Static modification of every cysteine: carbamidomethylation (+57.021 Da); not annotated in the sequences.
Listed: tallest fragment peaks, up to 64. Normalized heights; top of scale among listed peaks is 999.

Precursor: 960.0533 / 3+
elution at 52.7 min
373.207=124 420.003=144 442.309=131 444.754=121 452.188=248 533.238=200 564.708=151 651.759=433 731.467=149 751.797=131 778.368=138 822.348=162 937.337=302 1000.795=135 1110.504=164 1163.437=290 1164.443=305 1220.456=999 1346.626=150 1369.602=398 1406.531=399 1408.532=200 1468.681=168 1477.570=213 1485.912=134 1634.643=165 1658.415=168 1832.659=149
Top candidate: HRVDACCCSVGVAWGPECDECPEK - 0.90
Elemental formula: C115H176N36O41S5 | Theoretical neutral mass: 2877.1397 Da | Backbone bonds with an ion: 8 of 23 | Source protein: Fibrillin-1 (fbn1, A0A8P4KN02) | Position in protein: 1013-1036 | Protein's organism: Dicentrarchus labrax | Observed mass: 2877.138 Da
Annotated peaks: 373.207: y3 | 533.238: y4 | 564.708: b9-18^2 | 651.759: b11^2 | 937.337: y7 | 1163.437: y9 | 1164.443: y9 M+1 | 1220.456: y10 | 1406.531: y11 | 1477.570: y12

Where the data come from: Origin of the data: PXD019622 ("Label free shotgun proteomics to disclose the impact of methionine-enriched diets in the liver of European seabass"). Source species: Dicentrarchus labrax. Sample conditions: material: liver; time: 85 days of feeding. Digestion protease: trypsin. The mass spectrometer was Q Exactive.